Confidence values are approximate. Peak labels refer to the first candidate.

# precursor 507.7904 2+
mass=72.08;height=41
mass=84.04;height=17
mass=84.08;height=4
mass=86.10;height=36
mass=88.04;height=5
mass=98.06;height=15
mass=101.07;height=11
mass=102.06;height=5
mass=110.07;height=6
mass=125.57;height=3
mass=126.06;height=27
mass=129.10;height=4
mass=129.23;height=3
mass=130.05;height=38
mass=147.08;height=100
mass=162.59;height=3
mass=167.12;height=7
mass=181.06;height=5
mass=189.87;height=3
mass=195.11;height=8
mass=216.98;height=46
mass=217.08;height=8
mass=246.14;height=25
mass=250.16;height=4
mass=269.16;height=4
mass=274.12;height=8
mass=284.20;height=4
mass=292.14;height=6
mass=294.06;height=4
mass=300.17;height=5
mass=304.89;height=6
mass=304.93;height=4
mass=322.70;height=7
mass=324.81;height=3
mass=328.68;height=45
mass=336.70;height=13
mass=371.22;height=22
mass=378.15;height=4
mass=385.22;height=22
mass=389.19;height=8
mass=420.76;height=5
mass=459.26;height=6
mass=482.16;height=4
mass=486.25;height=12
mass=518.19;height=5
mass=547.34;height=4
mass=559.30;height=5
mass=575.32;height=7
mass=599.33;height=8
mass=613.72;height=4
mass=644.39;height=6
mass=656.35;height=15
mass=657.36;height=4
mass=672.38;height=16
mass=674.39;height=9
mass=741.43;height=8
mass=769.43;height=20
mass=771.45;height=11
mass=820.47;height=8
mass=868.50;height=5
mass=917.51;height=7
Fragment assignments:
147.08  y1
246.14  y2
820.47  y8
459.26  y9^2
195.11  b2
486.25  b5
599.33  b6
300.17  b6^2
656.35  b7
328.68  b7^2
769.43  b8
385.22  b8^2
868.50  b9
130.05  y1-17
167.12  a2
292.14  int(PGH)
389.19  int(PPGH)
559.30  int(PPGHIG)
72.08  imm(V)
84.04  imm(Q-17)
86.10  imm(L/I)
101.07  imm(Q)
110.07  imm(H)
Peptide: PPPGHIGLVQ
P(correct): 99%
Calculated monoisotopic mass: 1013.5658 Da
Mass error: +0.4 ppm
Backbone bonds with an ion: 7 of 9
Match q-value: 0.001
From protein: Uncharacterized protein (HERILL_LOCUS4053, A0A7R8UJ14)
Position in protein: 18-27
Protein's organism: Hermetia illucens
Observed mass: 1013.566 Da
Order not fixed by the main ion series: P3-H5

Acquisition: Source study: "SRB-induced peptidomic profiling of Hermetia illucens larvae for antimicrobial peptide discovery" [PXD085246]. The material is from Hermetia illucens. The study looks for antimicrobial peptides that black soldier fly larvae make when challenged with the sulfate-reducing bacterium Desulfovibrio vulgaris. Fifth-instar larvae injected with D. vulgaris were compared with untreated control larvae by peptidomics, and upregulated peptides were screened as antimicrobial candidates. The sample: material: whole larvae; time: fifth-instar larvae, 24 h after challenge; treatment: untreated control; extract: 8 M urea lysate, ultrafiltration filtrate (peptides). The workflow contained no protease digestion step. Which instrument and fragmentation? Q Exactive HF-X and HCD.